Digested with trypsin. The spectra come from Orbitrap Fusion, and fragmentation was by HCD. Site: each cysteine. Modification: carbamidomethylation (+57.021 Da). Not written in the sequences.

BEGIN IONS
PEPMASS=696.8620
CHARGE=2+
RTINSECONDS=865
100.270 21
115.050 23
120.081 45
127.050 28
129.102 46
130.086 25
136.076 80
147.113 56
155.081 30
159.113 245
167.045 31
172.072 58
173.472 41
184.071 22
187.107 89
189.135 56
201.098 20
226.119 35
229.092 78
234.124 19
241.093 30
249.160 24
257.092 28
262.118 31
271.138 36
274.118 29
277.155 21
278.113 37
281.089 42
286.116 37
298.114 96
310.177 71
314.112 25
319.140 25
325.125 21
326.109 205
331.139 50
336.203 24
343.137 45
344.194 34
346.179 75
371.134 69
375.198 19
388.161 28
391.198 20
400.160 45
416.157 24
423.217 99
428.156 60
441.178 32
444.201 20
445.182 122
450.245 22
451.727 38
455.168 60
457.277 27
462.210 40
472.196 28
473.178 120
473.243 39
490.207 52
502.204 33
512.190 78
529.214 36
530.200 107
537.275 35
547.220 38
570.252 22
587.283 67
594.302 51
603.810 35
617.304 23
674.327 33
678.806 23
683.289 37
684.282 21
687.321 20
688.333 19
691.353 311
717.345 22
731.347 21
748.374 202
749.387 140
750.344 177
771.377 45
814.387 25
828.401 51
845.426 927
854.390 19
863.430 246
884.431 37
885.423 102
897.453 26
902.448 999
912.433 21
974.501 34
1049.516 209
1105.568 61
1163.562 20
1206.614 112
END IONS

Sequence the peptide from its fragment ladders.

The precursor appears at m/z 696.8620 with charge 2+; its neutral mass is 1391.709 Da.

y ions in order from the C-terminus, measured from water plus a proton (19.018):
y1 147.113: +128.095 = K
y2 310.177: +163.064 = Y
y3 473.243: +163.066 = Y
y4 587.283: +114.040 = N
y5 750.344: +163.061 = Y
y6 863.430: +113.086 = L/I
y ion 1105.568: +242.138 = a gap that could be E + L/I, or K + N
y ion 1206.614: +101.046 = T
Subtracting the last y ion from MH+: 186.10 = a gap that could be S + V

So far the sequence reads <186.10>T<242.138>LYNYYK, with masses in place of the unread parts. Leu and Ile weigh the same, so both are written L.

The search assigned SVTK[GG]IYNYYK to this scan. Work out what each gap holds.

186.10 Da is SV, whose residues add up to 186.100.
242.138 Da is K[GG], whose residues add up to 242.138.
Peptide mass: 1391.709 Da (calculated).

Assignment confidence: 0.99
What each peak is: 129.10 = y1-H2O+, 130.09 = y1-NH3+, 136.08 = Imm-Y, 147.11 = y1+, 159.11 = a2+, 187.11 = b2+, 310.18 = y2+, 473.24 = y3+, 570.25 = y4-NH3+, 587.28 = y4+, 603.81 = y8++, 750.34 = y5+, 863.43 = y6+, 1105.57 = y7+, 1206.61 = y8+